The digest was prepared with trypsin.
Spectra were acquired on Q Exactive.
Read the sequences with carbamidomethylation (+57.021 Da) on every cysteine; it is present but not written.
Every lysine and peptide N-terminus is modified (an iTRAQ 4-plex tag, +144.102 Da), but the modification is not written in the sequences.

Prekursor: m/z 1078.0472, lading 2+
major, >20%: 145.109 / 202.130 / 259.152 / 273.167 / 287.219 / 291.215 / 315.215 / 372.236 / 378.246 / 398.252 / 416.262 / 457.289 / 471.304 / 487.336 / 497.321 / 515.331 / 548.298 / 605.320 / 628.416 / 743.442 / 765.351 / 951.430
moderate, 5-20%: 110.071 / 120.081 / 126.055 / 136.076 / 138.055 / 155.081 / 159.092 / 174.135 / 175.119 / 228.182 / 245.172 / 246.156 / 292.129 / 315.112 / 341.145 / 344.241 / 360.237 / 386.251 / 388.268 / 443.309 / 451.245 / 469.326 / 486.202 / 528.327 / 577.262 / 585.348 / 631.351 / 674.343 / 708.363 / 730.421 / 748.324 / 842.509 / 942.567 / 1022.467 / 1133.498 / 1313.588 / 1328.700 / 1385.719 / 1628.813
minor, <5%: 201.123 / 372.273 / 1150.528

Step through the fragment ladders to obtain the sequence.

Precursor: m/z 1078.0472; charge: 2+; neutral mass: 2154.080 Da.

Take water plus a proton (19.018) as the start and read the y series from the C-terminus:
y1 291.215: +272.197 = K(+144.10)
y2 451.245: +160.030 = C(+57.02)
y3 548.298: +97.053 = P
y4 605.320: +57.022 = G
y5 765.351: +160.031 = C(+57.02)
y6 951.430: +186.079 = W
y7 1022.467: +71.037 = A
y8 1150.528: +128.061 = Q
y9 1313.588: +163.060 = Y
From the end of the y ladder to the whole peptide (MH+): 841.50 = an unresolved gap

Start at 1.007 (a proton) and follow the b series from the N-terminus:
b1 202.130: +201.123 = G with the terminal +144.10
b2 315.215: +113.085 = L/I
b3 416.262: +101.047 = T
b4 515.331: +99.069 = V
b5 628.416: +113.085 = L/I
b6 743.442: +115.026 = D
b7 842.509: +99.067 = V

The sequence assigned to this spectrum is GLTVIDVYQAWCGPCK, and its computed mass is 2154.085 Da. Note that the steps do not separate L from I.

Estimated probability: 0.99
Peak assignments:
y1 +K 291.215
y2 +C 451.245
y3 +P 548.298
y4 +G 605.320
y5 +C 765.351
y6 +W 951.430
y7 +A 1022.467
y8 +Q 1150.528
y9 +Y 1313.588
b1 +G 202.130
b2 +L 315.215
b3 +T 416.262
b4 +V 515.331
b5 +I 628.416
b6 +D 743.442
b7 +V 842.509
y5-NH3 748.324
y8-NH3 1133.498
b3-H2O 398.252
b4-H2O 497.321
a1 174.135
a2 287.219
a3 388.268
a4 487.336
internal GP 155.081
internal TV 201.123
internal YQ 292.129
internal CGP 315.112
imm Y 136.076
imm W 159.092
intact tag 145.109